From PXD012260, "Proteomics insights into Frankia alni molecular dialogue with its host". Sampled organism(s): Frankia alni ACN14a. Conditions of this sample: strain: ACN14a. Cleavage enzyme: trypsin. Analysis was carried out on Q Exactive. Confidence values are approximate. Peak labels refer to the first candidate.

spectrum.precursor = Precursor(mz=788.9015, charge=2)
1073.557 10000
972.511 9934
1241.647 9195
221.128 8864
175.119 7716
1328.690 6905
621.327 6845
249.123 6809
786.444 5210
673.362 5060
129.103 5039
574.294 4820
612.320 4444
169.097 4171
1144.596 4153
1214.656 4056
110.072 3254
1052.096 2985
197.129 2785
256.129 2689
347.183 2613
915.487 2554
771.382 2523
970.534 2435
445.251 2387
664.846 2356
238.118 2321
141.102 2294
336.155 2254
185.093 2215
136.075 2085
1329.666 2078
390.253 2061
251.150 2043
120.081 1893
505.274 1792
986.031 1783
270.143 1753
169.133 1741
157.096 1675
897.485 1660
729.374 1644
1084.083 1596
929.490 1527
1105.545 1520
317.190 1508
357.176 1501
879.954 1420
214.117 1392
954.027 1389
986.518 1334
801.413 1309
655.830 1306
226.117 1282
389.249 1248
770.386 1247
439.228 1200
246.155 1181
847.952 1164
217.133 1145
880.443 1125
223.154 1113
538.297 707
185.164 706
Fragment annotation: imm F (120.081); int(PA-28) (141.102); int(SP-28) (157.096); int(PA) (169.097); y1 (175.119); int(SP) (185.093); a2 (221.128); int(SPA-18) (238.118); y2 (246.155); b2 (249.123); int(SPA) (256.129); int(PAT) (270.143); y3 (317.190); b3 (336.155); int(VEQ) (357.176); y4 (445.251); y5 (574.294); y12-18(2+) (612.320); y12(2+) (621.327); y13(2+) (664.846); y6 (673.362); y14-18(2+) (729.374); y7 (786.444); y8-18 (897.485); y8 (915.487); y9 (972.511); y10 (1073.557); y11 (1144.596); y12 (1241.647); y13 (1328.690)
Likeliest peptide: TFSPATGELVEQAAR
Confidence: confident
Chemical formula: C68H109N19O24
Calculated mass: 1575.7893 Da
Explained intensity: 67%
Cleavages seen: 13 of 14
From protein: Metal-dependent amidase/aminoacylase/carboxypeptidase (FRAAL4820, Q0RGC7)
Organism: Frankia alni